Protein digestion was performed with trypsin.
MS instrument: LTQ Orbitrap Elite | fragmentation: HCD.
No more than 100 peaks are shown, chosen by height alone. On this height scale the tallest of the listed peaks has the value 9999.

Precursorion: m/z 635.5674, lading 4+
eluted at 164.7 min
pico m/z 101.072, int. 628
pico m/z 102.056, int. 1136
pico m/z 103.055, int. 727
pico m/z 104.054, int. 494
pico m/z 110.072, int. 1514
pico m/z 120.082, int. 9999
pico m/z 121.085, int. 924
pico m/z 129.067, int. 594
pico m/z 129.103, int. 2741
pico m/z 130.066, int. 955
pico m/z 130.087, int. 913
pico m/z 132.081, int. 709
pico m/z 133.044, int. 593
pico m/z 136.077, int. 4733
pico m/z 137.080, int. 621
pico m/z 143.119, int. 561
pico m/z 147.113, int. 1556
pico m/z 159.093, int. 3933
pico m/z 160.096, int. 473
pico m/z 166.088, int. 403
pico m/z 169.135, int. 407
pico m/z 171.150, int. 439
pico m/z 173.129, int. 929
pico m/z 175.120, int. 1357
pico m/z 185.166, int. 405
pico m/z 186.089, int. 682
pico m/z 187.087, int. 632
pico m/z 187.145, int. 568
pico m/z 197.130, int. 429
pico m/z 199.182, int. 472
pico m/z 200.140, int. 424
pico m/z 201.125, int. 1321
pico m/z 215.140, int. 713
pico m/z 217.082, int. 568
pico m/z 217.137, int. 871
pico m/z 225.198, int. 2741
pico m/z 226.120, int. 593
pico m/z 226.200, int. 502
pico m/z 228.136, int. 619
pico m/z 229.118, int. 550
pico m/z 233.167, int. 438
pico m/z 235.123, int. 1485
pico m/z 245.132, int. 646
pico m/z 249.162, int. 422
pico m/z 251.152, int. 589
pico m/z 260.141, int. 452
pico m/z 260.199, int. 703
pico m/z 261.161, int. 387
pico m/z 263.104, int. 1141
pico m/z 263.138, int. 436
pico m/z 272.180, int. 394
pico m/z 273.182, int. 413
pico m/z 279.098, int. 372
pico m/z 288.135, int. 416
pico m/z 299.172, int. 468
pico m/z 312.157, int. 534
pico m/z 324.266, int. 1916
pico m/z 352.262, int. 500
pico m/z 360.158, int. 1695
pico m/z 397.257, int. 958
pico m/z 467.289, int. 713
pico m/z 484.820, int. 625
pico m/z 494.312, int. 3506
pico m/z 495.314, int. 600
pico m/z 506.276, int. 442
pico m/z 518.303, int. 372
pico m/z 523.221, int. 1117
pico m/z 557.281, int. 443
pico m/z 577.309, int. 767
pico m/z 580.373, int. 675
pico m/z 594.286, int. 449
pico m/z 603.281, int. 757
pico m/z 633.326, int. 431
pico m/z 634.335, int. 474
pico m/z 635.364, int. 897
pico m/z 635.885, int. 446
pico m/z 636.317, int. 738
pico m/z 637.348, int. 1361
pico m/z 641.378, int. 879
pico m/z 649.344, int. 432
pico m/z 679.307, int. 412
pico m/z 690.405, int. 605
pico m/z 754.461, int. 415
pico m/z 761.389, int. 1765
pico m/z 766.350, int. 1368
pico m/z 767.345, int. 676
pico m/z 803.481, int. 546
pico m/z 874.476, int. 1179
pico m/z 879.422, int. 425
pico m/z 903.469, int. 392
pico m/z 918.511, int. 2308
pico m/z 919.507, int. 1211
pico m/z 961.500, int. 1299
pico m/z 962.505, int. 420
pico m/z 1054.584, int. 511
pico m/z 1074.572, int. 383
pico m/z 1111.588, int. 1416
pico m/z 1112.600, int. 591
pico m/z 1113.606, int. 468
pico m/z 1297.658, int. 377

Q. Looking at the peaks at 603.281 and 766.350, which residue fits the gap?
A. They sit 163.069 apart, and that matches tyrosine (Y) (residue mass 163.063).

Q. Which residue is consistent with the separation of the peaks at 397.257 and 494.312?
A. The gap is 97.055, which matches proline (P), residue mass 97.053.

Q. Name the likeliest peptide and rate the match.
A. DKPFDYIFDTWGGNELFPHLK
Confidence: confident
Close rivals: none found

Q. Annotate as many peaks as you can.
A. immonium E = 102.06; immonium H = 110.07; immonium F = 120.08; immonium F iso1 = 121.09; y1-H2O = 129.10; y1-NH3 = 130.09; immonium Y = 136.08; immonium Y iso1 = 137.08; y1 = 147.11; immonium W = 159.09; immonium W iso1 = 160.10; b2-H2O = 226.12; y2 = 260.20; int. PFD = 360.16; y3 = 397.26; y4 = 494.31; y4 iso1 = 495.31; int. PFDY = 523.22; b5 = 603.28; y5 = 641.38; y11++ = 649.34; y6 = 754.46; b6 = 766.35; b7 = 879.42; y9 = 1054.58; y10 = 1111.59; y10 iso1 = 1112.60; y10 iso2 = 1113.61; y11 = 1297.66